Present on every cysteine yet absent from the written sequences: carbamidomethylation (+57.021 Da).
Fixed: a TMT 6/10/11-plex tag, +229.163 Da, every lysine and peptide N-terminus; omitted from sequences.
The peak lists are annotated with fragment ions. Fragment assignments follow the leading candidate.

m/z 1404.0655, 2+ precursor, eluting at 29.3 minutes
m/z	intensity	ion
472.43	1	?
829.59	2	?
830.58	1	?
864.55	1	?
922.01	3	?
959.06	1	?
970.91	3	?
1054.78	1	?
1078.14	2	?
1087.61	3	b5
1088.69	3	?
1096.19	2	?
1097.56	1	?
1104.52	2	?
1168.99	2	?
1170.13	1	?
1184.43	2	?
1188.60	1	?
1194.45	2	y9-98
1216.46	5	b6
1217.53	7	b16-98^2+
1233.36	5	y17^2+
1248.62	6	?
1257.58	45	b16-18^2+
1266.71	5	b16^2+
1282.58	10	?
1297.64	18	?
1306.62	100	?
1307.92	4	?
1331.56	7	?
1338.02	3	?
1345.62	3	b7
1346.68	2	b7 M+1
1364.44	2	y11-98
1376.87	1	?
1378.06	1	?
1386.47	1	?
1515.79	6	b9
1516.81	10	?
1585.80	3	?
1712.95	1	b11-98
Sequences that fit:
* LEKEEEEGIS[Phospho]QES[Phospho]S[Phospho]EEEQ (90%)
Modified residues: phosphorylation on S10, phosphorylation on S13 and phosphorylation on S14; Intensity explained: 31%; Bond coverage: 6 of 17; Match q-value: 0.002; Source protein: High mobility group protein HMG-I/HMG-Y (HMGA1, P17096); Position in protein: 90-107; Order not fixed by the main ion series: E2-E5, G8-I9, S10-E16, E17-Q18

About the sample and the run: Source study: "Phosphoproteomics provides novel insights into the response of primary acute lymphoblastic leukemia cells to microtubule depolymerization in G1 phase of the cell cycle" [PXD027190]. Source organism: Homo sapiens. Sample details: strain: ALL-5 primary acute lymphoblastic leukemia cells; material: cells (G1 phase, elutriated); health: acute lymphoblastic leukemia; medium: Iscove's Modified Dulbecco's Medium with supplements; extract: phosphopeptide enriched (TiO2 and Fe-NTA). The peptides result from digestion with trypsin. Tandem mass spectra were obtained on Orbitrap Fusion Lumos. Fragments were measured at unit resolution, so match them within 0.5 m/z.